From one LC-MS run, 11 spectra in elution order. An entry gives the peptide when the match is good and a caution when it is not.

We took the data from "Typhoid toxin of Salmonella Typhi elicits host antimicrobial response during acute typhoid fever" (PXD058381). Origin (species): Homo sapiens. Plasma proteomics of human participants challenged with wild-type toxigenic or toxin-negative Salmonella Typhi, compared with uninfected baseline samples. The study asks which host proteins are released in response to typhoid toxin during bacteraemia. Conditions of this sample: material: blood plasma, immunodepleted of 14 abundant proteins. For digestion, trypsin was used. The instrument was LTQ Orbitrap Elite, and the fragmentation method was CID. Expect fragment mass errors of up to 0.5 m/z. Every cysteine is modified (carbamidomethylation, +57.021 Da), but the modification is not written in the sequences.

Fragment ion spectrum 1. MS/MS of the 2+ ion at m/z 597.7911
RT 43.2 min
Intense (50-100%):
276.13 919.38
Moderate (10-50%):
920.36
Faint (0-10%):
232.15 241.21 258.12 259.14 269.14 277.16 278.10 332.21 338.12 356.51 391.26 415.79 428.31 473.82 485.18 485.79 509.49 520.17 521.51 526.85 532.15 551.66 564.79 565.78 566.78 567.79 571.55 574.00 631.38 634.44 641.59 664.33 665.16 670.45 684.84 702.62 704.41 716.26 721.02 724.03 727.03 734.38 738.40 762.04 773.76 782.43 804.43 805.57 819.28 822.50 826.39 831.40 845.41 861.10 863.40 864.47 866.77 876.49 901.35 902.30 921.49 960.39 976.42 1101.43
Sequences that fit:
1) (fo)-FRETLEDTR, 75%
Labelled peaks: 258.12: y2-H2O; 276.13: y2; 391.26: y3; 520.17: y4; 734.38: y6; 804.43: b6; 863.40: y7; 864.47: y7 isotope; 901.35: b7-H2O; 919.38: b7; 920.36: b7 isotope

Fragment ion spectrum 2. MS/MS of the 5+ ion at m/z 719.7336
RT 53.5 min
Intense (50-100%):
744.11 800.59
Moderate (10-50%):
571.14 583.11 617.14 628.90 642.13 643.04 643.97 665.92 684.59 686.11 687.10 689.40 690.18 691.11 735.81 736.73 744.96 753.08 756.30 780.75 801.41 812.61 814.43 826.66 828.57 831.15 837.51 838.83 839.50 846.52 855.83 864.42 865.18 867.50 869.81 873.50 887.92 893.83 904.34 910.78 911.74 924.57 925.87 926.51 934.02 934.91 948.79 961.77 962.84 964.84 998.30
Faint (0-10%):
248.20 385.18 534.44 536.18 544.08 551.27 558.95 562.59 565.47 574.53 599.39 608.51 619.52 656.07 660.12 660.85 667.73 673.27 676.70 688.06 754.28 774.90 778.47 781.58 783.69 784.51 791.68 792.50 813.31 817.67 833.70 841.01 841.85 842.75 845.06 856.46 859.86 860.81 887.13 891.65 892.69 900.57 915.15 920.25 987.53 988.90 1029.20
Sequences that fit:
1) VLNCDKQEVCEEFSQQLNSN(deam)GCITQQVHTK, 40%
2) VLNCDKQEVCEEFSQQLNSNGCITQQVHTK picked at isotope +1, 30%
3) VLNCDKQEVCEEFSQQLN(deam)SNGCITQQVHTK, 5%
4) VLNCDKQEVCEEFSQ(deam)QLNSNGCITQQVHTK, 5%
Labelled peaks (best match): 248.20: y2; 385.18: y3; 744.11: y13++ or b12-H2O++; 753.08: b12++; 826.66: b13++; 934.02: b15++; 987.53: b8; 998.30: b16++

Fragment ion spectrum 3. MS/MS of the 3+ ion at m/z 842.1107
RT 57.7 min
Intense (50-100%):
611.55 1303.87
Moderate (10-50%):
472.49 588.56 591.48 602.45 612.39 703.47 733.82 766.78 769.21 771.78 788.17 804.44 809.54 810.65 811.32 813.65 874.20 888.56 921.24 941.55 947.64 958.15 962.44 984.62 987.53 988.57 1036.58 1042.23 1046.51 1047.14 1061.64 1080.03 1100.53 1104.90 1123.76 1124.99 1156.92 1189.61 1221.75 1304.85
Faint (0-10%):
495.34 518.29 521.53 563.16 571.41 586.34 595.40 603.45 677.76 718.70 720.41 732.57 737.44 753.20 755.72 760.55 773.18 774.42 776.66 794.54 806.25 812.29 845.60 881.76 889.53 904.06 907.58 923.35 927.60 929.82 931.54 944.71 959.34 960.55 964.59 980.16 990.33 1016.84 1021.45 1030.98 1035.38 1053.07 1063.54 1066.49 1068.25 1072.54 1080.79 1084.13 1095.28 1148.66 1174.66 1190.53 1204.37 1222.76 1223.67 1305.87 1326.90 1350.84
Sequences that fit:
1) VILGAHQEVNLEPHVQEIEVS(fo)R, 80%
Labelled peaks: 518.29: y4; 591.48: b6; 611.55: y10++; 732.57: y12++; 771.78: y20+++; 874.20: b16-H2O++; 888.56: y7; 889.53: y7 isotope; 947.64: b9 or b17++; 987.53: y8; 988.57: y8 isotope; 1061.64: b10; 1156.92: y20++; 1174.66: b11; 1221.75: y10; 1222.76: y10 isotope; 1303.87: b12; 1304.85: b12 isotope; 1350.84: y11

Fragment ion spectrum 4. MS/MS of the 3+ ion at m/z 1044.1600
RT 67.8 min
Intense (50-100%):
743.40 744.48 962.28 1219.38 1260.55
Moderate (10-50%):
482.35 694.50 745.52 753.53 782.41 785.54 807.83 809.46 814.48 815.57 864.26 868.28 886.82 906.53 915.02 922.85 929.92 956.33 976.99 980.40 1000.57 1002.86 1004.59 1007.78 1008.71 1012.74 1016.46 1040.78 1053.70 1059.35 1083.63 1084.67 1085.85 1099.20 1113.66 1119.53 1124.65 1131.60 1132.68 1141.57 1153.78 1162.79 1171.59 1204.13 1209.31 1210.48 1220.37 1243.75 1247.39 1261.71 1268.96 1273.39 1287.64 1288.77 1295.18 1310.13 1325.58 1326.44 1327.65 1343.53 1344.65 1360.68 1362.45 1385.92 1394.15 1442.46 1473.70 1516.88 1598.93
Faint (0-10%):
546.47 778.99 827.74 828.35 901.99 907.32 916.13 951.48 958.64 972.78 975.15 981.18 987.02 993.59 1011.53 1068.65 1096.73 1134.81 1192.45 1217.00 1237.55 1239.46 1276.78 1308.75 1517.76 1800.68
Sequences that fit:
1) CSPHLVLSALTSD(-h2o)NHGATYAFSGTHYWR, 40%
2) CSPHLVLSALT(-h2o)SDNHGATYAFSGTHYWR, 25%
3) CSPHLVLSALTS(-h2o)DNHGATYAFSGTHYWR, 15%
These differ only in where the modification sits.
Labelled peaks (best match): 482.35: b4; 807.83: b15++; 906.53: y7; 962.28: y26+++; 1083.63: y19++; 1124.65: y9; 1162.79: y21++; 1219.38: y22++; 1268.96: y23++; 1287.64: y10; 1325.58: y24++; 1385.92: b26++; 1394.15: y25++; 1442.46: y26++; 1516.88: y13; 1517.76: y13 isotope

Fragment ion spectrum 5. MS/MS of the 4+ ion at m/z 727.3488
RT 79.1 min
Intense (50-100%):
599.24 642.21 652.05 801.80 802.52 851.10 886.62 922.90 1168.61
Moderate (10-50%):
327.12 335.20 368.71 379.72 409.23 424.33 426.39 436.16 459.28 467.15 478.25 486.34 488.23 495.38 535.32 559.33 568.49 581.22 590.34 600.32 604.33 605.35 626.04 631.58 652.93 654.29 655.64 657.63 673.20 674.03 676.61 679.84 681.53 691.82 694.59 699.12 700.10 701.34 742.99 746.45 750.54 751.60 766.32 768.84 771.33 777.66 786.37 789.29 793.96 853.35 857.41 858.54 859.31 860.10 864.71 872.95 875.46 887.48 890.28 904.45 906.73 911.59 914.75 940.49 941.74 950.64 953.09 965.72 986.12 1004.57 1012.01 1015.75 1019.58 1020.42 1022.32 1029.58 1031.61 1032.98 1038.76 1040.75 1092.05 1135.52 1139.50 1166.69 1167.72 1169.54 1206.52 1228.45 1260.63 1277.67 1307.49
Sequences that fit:
1) (fo)-SSTSPDRIFFHLNAVALGDGGHYTCR, 20%
2) S(fo)STSPDRIFFHLNAVALGDGGHYTCR, 15%
3) SS(fo)TSPDRIFFHLNAVALGDGGHYTCR, 15%
4) SSTS(fo)PDRIFFHLNAVALGDGGHYTCR, 15%
These differ only in where the modification sits.
Labelled peaks (best match): 335.20: y2; 368.71: y5++; 436.16: y3; 488.23: b5; 568.49: y10++; 581.22: y16+++ or y4-H2O; 599.24: y4; 600.32: y4 isotope; 766.32: b13++; 801.80: b14++; 802.52: y15++; 851.10: b15++; 886.62: b16++; 911.59: b25+++; 1019.58: b9; 1020.42: b9 isotope; 1022.32: y9; 1135.52: y10; 1166.69: b10; 1167.72: b10 isotope; 1206.52: y11

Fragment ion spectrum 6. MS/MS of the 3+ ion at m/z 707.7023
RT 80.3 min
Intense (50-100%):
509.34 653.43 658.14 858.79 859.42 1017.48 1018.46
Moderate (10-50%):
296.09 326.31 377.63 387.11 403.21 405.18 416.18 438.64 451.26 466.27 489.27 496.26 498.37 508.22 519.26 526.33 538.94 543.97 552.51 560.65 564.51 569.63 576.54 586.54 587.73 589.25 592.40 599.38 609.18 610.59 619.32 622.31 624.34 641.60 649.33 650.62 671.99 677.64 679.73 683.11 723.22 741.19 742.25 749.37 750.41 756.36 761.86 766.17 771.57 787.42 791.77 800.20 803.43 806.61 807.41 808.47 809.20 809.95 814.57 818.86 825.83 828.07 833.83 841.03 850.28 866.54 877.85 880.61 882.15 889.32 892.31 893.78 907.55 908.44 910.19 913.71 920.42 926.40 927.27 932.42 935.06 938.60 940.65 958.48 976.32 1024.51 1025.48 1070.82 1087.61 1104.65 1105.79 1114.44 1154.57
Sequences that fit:
1) KIYPTVNCQPLGMIS(fo)LMK, 65%
2) KIYPTVNCQPLGMISLMK(fo), 15%
These differ only in where the modification sits.
Labelled peaks (best match): 405.18: b3; 509.34: y9++; 619.32: y5; 653.43: y11++; 658.14: b11++; 750.41: y6; 807.41: y7; 859.42: y15++; 920.42: y8; 940.65: y16++; 976.32: b8; 1017.48: y9; 1018.46: y9 isotope

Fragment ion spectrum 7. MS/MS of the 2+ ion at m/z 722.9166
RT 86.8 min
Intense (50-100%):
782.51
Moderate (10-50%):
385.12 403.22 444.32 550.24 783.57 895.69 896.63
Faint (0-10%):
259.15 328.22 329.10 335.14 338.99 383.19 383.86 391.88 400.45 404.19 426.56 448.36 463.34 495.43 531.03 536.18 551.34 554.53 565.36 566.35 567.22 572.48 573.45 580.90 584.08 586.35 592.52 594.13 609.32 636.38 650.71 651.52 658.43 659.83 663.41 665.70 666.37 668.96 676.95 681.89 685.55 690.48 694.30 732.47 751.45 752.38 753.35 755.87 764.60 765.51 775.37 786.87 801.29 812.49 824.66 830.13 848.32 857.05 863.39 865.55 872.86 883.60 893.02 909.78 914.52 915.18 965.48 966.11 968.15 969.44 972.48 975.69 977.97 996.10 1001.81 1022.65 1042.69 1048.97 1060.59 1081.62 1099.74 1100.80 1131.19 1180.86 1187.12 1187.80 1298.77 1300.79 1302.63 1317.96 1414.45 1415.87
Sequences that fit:
1) (fo)-MVSGFIPLKPTVK, 90%
Molecular formula: C68H113N15O17S
Precursor error: +1.9 ppm
Cleavages seen: 8 of 12
Labelled peaks: 259.15: b2; 328.22: b3-H2O; 385.12: b4-H2O; 391.88: y7++; 403.22: b4; 404.19: b4 isotope; 444.32: y4; 448.36: y8++; 550.24: b5; 551.34: b5 isotope; 572.48: y5; 594.13: y11++; 663.41: b6; 764.60: y7-H2O; 782.51: y7; 783.57: y7 isotope; 895.69: y8; 896.63: y8 isotope; 1099.74: y10; 1100.80: y10 isotope; 1298.77: b12

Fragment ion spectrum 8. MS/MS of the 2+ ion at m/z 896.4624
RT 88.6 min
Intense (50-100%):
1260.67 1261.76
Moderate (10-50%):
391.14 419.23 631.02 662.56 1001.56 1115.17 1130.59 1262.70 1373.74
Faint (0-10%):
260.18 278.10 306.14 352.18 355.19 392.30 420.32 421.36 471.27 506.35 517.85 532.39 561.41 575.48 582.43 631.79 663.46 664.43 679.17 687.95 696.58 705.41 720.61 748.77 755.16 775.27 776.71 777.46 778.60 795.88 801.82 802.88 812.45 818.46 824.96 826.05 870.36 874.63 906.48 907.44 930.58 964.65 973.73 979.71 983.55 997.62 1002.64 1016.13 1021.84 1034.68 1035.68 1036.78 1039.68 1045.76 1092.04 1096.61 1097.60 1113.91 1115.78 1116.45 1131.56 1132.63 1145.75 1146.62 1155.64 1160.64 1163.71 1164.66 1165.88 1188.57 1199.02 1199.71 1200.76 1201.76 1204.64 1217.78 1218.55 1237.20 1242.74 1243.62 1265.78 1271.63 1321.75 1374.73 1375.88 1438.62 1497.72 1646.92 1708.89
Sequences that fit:
1) (fo)-YNILPEKEDSPFALK, 85%
Molecular formula: C83H126N18O26
Precursor error: +0.7 ppm
Cleavages seen: 10 of 14
Labelled peaks: 260.18: y2; 278.10: a2; 306.14: b2; 391.14: a3; 419.23: b3; 420.32: b3 isotope; 517.85: y9++; 532.39: b4; 575.48: y5; 582.43: y10++; 631.02: y11++; 662.56: y6; 663.46: y6 isotope; 777.46: y7; 906.48: y8; 997.62: b8-H2O; 1034.68: y9; 1130.59: b9; 1131.56: b9 isotope; 1146.62: y10-NH3; 1163.71: y10; 1164.66: y10 isotope; 1242.74: y11-H2O; 1260.67: y11; 1261.76: y11 isotope; 1373.74: y12; 1374.73: y12 isotope

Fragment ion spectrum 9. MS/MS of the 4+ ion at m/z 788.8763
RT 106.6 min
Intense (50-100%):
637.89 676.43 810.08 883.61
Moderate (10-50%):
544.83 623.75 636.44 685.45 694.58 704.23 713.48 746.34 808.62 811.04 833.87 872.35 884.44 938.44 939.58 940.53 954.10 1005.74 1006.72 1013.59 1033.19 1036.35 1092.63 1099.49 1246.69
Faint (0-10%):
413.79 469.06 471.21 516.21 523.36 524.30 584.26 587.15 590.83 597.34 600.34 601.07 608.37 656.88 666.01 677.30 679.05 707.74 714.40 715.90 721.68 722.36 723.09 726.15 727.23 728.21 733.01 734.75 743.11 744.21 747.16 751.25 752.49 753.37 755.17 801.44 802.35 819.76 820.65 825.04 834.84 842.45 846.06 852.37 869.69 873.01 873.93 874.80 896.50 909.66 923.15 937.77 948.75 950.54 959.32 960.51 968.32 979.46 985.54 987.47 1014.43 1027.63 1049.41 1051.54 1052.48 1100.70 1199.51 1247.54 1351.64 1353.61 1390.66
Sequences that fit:
1) (fo)-FSSHVGGTLGQFYQEVLWGSPAASDDGRR, 25%
2) FS(fo)SHVGGTLGQFYQEVLWGSPAASDDGRR, 5%
3) FSS(fo)HVGGTLGQFYQEVLWGSPAASDDGRR, 5%
These differ only in where the modification sits.
Labelled peaks (best match): 544.83: y11++; 623.75: b12++; 636.44: y17+++; 637.89: y12++; 694.58: y13++; 728.21: y19+++; 744.21: y14++; 801.44: b8; 808.62: y15++; 825.04: b15-H2O++; 833.87: b15++; 872.35: y16++; 883.61: b16++; 939.58: b17++; 954.10: y17++; 1027.63: y18++; 1033.19: b18++; 1052.48: b19-H2O++; 1099.49: b11; 1246.69: b12 or y23-H2O++

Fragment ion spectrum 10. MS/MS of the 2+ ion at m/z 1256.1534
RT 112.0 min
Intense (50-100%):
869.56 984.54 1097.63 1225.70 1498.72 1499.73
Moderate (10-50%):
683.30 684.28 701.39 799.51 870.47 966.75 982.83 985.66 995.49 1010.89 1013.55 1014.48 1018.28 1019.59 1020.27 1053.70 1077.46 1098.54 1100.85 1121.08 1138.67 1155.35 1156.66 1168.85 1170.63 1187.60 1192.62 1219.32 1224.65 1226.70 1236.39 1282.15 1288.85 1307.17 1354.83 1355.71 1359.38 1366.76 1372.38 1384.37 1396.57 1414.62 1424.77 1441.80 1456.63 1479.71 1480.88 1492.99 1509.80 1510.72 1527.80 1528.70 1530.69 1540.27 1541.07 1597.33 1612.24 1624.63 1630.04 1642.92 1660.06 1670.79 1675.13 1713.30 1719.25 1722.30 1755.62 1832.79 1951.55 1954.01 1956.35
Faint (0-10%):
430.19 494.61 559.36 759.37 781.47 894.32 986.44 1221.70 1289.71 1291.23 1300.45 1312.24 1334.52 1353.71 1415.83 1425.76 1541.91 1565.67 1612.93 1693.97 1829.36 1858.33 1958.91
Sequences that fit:
1) VTASDPLDTLGSEGALS(fo)PGGVASLLR, 90%
Molecular formula: C107H179N29O40
Precursor error: +2.3 ppm
Cleavages seen: 11 of 25
Labelled peaks: 559.36: y5; 781.47: b8-H2O; 799.51: b8; 869.56: y9; 870.47: y9 isotope; 984.54: y10; 985.66: y10 isotope; 995.49: b10-H2O; 1013.55: b10; 1019.59: y21++; 1097.63: y11; 1098.54: y11 isotope; 1168.85: y12; 1225.70: y13; 1226.70: y13 isotope; 1354.83: y14; 1355.71: y14 isotope; 1414.62: b15; 1424.77: y15-NH3; 1425.76: y15-NH3 isotope; 1441.80: y15; 1498.72: y16; 1499.73: y16 isotope; 1509.80: b16-H2O; 1510.72: b16-H2O isotope; 1527.80: b16; 1528.70: b16 isotope; 1642.92: b17

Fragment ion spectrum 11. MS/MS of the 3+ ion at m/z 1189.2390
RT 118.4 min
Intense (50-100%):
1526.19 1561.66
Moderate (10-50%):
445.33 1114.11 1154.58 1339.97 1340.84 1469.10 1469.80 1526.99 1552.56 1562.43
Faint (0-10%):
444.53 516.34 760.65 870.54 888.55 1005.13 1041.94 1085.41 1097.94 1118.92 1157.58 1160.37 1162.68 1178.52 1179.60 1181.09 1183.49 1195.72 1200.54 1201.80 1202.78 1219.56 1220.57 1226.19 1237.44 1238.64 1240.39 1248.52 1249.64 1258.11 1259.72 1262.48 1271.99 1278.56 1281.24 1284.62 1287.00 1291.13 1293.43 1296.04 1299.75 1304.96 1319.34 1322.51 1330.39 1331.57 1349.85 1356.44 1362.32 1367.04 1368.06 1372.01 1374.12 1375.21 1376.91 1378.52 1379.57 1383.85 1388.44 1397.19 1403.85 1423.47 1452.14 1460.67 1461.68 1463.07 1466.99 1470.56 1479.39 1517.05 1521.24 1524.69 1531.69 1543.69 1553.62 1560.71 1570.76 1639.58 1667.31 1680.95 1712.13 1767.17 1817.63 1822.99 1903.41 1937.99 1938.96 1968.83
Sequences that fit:
1) (fo)-TLSLPELEQQQEQQQEQQQEQVQMLAPLES, 30%
Labelled peaks: 445.33: y4; 516.34: y5; 888.55: y8; 1281.24: b21-H2O++; 1339.97: b22++; 1403.85: b23++; 1469.10: b24++; 1526.19: b25++; 1552.56: b26-H2O++ or b13; 1561.66: b26++; 1680.95: b14; 1937.99: b16; 1938.96: b16 isotope